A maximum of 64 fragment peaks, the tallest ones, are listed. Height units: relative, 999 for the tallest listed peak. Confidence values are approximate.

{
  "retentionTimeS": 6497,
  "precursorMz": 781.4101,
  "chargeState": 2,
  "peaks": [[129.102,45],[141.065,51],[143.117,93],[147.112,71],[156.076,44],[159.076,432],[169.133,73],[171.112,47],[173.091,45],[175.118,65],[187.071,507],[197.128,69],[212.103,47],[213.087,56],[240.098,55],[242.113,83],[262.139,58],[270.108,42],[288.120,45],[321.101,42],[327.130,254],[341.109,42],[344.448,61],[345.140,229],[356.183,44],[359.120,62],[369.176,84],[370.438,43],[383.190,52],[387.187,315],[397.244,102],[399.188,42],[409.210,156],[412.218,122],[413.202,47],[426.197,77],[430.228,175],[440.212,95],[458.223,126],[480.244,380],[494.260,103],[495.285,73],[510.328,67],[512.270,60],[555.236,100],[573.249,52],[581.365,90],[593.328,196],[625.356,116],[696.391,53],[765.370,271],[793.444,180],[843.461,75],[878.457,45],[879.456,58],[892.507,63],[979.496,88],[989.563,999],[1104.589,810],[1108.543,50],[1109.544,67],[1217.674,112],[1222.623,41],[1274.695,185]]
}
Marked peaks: 147.112 is y1+ +K | 262.139 is y2+ +D | 409.210 is y3+ +F | 480.244 is y4+ +A | 593.328 is y5+ +I | 793.444 is y7+ +SL | 892.507 is y8+ +V | 989.563 is y9+ +P | 495.285 is y9++ | 1104.589 is y10+ +D | 1217.674 is y11+ +I | 1274.695 is y12+ +G | 187.071 is b2+ +DA | 288.120 is b3+ +T | 345.140 is b4+ +G | 458.223 is b5+ +I | 573.249 is b6+ +D | 129.102 is y1-H2O+ | 270.108 is b3-H2O+ | 327.130 is b4-H2O+ | 440.212 is b5-H2O+ | 555.236 is b6-H2O+ | 159.076 is a2+ | 430.228 is a5+ | 143.117 is GI-CO internal | 169.133 is PV-CO internal | 171.112 is GI internal | 173.091 is AT internal | 197.128 is PV internal | 213.087 is DP internal | 383.190 is GIDP internal | 387.187 is TGID internal | 397.244 is PVSL internal | 399.188 is DPVS internal | 510.328 is PVSLI internal | 581.365 is PVSLIA internal
Putative peptide: DATGIDPVSLIAFDK (0.99)
Modifications: none | Formula: C70H112N16O24 | Theoretical neutral mass: 1560.8035 Da | Error: +1.3 ppm | Intensity explained: 76% | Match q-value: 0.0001 | Neutral mass: 1560.806 Da
Further peaks fit a co-eluting peptide: EDNIEMQGTVLETLPNTMFR [z=3] - 175.118 is y1+ | 359.120 is b3+ | 765.370 is y6+ | 878.457 is y7+ | 979.496 is y8+ | 1108.543 is y9+

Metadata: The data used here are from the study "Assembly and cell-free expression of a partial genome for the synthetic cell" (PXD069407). Sample details: material: cell-free expression reaction (PURE system); time: 16 h at 37 °C; extract: tryptic digest. Enzymatic digestion was performed using trypsin. Mass spectrometer: Q Exactive.